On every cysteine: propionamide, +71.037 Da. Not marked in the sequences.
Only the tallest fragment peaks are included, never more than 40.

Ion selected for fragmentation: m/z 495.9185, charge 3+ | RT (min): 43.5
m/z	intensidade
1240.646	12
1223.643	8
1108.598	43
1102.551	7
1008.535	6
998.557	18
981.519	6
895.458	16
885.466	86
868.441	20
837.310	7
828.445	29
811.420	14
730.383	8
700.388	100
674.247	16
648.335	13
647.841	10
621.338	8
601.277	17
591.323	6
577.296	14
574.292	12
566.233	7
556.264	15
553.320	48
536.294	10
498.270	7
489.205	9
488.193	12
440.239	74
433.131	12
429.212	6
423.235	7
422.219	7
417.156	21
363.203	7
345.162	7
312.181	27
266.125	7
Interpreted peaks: int. QH 266.125, y2+ 312.181, int. CNQ 417.156, y3+ 440.239, b4+ 488.193, y4-NH3+ 536.294, y4+ 553.320, b5+ 601.277, y5+ 700.388, y6-NH3+ 811.420, y6+ 828.445, y7-NH3+ 868.441, y7+ 885.466, y8-NH3+ 981.519, y8+ 998.557, y10-NH3+ 1223.643, y10+ 1240.646
Ranked matches: {"ACNQLGQFLQHR": "confident, 99%"}
Mods: only the fixed ones; Monoisotopic mass: 1484.7307 Da; Mass error: +2.0 ppm; Bonds covered: 8 of 11; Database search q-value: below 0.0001; Observed mass: 1484.734 Da; Order not shown by the fragments: A1-C2, N3-Q4, H11-R12

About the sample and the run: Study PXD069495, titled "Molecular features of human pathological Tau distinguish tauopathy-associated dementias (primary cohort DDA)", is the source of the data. The sample comes from Homo sapiens. Proteins were subjected to digestion with trypsin. Measurements were performed with timsTOF Pro as the instrument.